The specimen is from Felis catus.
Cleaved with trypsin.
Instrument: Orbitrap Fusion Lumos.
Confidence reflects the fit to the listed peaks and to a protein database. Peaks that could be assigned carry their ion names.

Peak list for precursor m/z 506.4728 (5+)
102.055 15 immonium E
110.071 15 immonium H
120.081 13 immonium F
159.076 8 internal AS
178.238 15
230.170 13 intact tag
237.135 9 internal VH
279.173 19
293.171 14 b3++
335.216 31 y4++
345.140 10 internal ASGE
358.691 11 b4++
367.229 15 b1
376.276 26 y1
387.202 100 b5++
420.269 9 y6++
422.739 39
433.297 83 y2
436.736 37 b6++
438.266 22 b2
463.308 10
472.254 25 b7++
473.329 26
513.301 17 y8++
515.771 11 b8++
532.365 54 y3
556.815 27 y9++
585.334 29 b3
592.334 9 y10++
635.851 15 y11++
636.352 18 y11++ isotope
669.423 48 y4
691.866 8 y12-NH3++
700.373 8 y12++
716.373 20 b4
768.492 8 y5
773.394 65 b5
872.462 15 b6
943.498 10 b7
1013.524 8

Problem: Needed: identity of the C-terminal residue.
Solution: K (lysine).

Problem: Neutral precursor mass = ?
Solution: 2527.328 Da, calculated as (m/z − 1.00728) × 5.

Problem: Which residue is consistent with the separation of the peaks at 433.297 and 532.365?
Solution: The observed gap, 99.068, agrees with the residue mass of valine (V), 99.068.

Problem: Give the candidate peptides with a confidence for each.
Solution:
- [TMT6plex]-HAFMGVASVESASGEAVHVGK[TMT6plex] (0.99)

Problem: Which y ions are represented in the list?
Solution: y1, y2, y3, y4, y5, y6, y8, y9, y10, y11 and y12.

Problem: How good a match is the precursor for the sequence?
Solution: The m/z calculates to 506.4725, so the error is +0.7 ppm.

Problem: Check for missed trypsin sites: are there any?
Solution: No, none.

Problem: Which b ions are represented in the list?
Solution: b1, b2, b3, b4, b5, b6, b7 and b8.